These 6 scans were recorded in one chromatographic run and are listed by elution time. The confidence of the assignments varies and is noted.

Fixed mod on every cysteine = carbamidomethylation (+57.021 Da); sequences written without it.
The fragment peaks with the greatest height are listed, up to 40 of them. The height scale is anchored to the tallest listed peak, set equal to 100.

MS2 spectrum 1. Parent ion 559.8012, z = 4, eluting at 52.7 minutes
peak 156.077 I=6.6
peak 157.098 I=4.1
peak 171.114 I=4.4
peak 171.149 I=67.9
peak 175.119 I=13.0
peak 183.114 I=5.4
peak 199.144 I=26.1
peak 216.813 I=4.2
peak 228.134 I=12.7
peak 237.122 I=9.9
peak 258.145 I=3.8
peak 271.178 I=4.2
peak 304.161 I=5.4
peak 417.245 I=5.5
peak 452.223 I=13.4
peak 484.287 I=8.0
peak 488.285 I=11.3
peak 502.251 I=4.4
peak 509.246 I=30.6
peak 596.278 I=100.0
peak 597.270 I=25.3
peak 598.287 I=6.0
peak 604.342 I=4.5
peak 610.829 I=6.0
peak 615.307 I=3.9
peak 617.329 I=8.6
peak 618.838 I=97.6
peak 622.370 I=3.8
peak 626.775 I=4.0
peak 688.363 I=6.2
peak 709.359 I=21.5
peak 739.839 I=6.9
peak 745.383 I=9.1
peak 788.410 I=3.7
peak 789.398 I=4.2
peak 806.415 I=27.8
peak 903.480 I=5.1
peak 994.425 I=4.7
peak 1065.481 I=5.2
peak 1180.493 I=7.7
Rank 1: not identified
Observed mass: 2235.176 Da

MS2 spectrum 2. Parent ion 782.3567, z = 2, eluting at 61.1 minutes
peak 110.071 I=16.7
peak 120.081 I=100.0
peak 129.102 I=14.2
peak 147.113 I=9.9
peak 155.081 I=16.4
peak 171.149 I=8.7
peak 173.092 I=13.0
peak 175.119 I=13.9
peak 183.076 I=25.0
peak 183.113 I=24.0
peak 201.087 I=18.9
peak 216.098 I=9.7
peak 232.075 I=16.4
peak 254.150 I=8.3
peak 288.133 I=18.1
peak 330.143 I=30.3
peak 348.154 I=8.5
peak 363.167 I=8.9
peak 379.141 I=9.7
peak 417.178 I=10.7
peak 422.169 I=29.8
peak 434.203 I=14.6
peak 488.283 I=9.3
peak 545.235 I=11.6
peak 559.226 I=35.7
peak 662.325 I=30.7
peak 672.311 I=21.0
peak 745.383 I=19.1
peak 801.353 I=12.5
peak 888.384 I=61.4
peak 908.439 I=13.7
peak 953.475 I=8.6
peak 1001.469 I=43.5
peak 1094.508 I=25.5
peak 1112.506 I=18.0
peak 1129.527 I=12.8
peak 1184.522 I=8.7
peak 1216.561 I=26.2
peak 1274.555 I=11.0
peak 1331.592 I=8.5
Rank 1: (+42.01)-GTFSQLSELHCDK
P(correct): 0.80
Observed mass: 1562.699 Da
Ion assignments: imm H at 110.071, imm F at 120.081, y1-H2O+ at 129.102, y1+ at 147.113, a2+ at 173.092, b2-H2O+ at 183.076, b2+ at 201.087, int(SQ) at 216.098, b3-H2O+ at 330.143, b3+ at 348.154, int(FSQ) at 363.167, b4-H2O+ at 417.178, y3+ at 422.169, b5-H2O+ at 545.235, y4+ at 559.226, y5+ at 672.311, y6+ at 801.353, y7+ at 888.384, y8+ at 1001.469, y9-NH3+ at 1112.506, y9+ at 1129.527, y10+ at 1216.561

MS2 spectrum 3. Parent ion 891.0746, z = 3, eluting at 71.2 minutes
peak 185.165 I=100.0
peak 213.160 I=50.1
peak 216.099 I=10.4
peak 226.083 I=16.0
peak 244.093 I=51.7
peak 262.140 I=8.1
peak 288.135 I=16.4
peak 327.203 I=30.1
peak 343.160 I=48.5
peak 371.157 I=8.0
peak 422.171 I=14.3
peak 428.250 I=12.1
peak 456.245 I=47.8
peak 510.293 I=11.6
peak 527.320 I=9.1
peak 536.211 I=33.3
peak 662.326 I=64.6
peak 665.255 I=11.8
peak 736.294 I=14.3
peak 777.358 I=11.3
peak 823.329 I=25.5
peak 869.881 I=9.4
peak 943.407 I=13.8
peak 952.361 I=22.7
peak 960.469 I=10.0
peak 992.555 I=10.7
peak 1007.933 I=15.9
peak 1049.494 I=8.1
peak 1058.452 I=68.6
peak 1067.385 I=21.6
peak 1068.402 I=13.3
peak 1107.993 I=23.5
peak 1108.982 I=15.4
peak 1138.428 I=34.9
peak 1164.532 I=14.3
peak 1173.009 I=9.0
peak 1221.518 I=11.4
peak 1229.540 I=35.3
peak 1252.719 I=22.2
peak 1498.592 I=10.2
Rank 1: LVNEVTEFAK(+42.05)TCVADESAENCDK
P(correct): 0.80
Observed mass: 2670.202 Da
Ion assignments: a2+ at 185.165, b2+ at 213.160, int(NE-CO) at 216.099, int(NE-H2O) at 226.083, int(NE) at 244.093, y2+ at 262.140, b3+ at 327.203, int(VNE) at 343.160, y3+ at 422.171, a4+ at 428.250, b4+ at 456.245, y4+ at 536.211, y5+ at 665.255, y6+ at 736.294, y7+ at 823.329, y8+ at 952.361, y9+ at 1067.385, y10+ at 1138.428, y20++ at 1173.009, y21-NH3++ at 1221.518, y13+ at 1498.592

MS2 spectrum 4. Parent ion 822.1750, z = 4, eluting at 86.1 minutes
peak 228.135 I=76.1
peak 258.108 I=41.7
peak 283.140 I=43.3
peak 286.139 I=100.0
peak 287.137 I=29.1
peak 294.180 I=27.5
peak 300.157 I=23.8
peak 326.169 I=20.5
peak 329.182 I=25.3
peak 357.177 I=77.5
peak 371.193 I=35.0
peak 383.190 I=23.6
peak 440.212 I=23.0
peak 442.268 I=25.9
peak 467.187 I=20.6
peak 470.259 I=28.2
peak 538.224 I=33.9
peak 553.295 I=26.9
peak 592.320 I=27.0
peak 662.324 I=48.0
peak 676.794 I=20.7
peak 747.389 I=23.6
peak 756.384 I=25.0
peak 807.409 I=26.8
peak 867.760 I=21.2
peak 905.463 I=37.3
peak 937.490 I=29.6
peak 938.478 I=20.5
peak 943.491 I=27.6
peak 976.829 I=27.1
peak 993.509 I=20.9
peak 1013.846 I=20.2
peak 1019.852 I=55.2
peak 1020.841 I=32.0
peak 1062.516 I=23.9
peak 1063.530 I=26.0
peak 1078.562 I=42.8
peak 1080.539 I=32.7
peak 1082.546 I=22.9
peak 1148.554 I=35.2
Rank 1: NIETIINTFHQYSVK(+42.05)LGHPDTLNQGEFK
P(correct): 0.30
Observed mass: 3284.671 Da
Ion assignments: b2+ at 228.135, y2+ at 294.180, a3+ at 329.182, b3+ at 357.177, b4-H2O+ at 440.212, int(TIIN) at 442.268, b5-H2O+ at 553.295, b10++ at 592.320, y19+++ at 747.389, y24+++ at 943.491, y10+ at 1148.554

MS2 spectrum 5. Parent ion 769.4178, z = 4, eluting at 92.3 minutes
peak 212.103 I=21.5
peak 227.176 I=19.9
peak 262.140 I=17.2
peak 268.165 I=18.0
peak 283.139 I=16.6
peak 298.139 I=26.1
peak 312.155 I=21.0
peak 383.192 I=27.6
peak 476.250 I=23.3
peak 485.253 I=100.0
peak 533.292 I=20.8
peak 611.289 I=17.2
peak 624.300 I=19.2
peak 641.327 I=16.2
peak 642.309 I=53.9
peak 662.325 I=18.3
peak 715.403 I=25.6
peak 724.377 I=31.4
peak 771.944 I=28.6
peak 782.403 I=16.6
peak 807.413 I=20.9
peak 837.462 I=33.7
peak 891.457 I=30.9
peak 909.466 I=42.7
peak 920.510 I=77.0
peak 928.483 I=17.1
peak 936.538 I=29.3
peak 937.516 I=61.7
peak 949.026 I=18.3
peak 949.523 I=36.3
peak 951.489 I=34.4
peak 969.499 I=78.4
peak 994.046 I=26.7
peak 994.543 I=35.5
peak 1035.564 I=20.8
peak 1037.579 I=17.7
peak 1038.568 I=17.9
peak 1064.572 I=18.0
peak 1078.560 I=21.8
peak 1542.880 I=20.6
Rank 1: no reliable match
Observed mass: 3073.642 Da

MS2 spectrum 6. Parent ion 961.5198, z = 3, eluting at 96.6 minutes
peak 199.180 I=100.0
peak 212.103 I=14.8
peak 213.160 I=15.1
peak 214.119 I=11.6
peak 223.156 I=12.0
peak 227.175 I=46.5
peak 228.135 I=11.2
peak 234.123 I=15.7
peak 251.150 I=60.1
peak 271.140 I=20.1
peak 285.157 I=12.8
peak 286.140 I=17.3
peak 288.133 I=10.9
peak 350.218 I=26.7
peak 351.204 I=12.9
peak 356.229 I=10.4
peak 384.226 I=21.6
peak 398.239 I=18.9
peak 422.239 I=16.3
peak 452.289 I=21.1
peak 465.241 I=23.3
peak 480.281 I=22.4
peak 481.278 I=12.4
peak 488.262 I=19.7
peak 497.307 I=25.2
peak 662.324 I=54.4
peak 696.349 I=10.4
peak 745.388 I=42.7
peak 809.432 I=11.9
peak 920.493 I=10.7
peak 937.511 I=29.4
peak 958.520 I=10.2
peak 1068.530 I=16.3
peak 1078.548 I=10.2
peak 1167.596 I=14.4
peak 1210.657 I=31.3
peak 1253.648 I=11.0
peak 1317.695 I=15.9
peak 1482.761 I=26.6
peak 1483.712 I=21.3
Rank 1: LHVDPENFRLLGNVLVCVLARN(+0.98)FGK with an M+1 precursor
P(correct): 0.45
Observed mass: 2881.538 Da (M+1 peak)
Ion assignments: a2+ at 223.156, b2+ at 251.150, b3+ at 350.218, y3+ at 351.204, b4+ at 465.241, b11-NH3+ at 1317.695

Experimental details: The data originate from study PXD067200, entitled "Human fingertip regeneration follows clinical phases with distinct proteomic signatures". Taxonomy: Homo sapiens. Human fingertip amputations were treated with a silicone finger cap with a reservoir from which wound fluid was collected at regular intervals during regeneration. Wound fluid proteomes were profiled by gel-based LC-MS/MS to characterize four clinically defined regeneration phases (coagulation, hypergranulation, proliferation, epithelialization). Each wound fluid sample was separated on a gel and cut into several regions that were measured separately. Experimental condition: material: wound fluid; clinical group: fingertip amputation wound; treatment: silicone finger cap. Digestion enzyme: trypsin. These spectra were measured on Q Exactive HF.